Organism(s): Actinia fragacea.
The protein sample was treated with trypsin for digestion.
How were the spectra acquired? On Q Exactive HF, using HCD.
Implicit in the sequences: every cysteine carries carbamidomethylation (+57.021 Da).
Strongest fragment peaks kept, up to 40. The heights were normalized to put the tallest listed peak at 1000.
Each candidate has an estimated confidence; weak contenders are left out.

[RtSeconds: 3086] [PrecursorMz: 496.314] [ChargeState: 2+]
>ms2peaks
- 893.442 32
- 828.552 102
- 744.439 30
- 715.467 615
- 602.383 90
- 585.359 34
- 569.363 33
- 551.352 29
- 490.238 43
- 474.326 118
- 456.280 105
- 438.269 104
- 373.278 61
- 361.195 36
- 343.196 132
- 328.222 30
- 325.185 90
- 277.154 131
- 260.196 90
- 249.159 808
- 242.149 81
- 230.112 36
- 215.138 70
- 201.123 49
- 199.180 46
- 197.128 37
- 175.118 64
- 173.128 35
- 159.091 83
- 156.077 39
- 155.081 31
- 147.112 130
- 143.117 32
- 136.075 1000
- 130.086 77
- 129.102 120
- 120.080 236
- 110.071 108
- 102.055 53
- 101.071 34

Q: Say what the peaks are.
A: y1 +K at 147.112, y2 +I at 260.196, y3 +L at 373.278, y4 +T at 474.326, y5 +Q at 602.383, y6 +L at 715.467, y7 +I at 828.552, b2 +YI at 277.154, y1-H2O at 129.102, y1-NH3 at 130.086, y5-NH3 at 585.359, a2 at 249.159, int. TL-H2O at 197.128, int. TL at 215.138, int. QT at 230.112, int. LQ at 242.149, int. LQT-H2O at 325.185, int. TLI at 328.222, int. LQT at 343.196, int. ILQT at 456.280, imm Q at 101.071, imm Y at 136.075

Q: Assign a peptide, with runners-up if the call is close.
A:
1. YILQTLIK (confidence 99%)

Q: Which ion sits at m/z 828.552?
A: For m/z 828.552, the assignment is y7: the last 7 residues (ILQTLIK), charge 1+.

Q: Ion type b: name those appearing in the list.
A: b2.

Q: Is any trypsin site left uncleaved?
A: None present.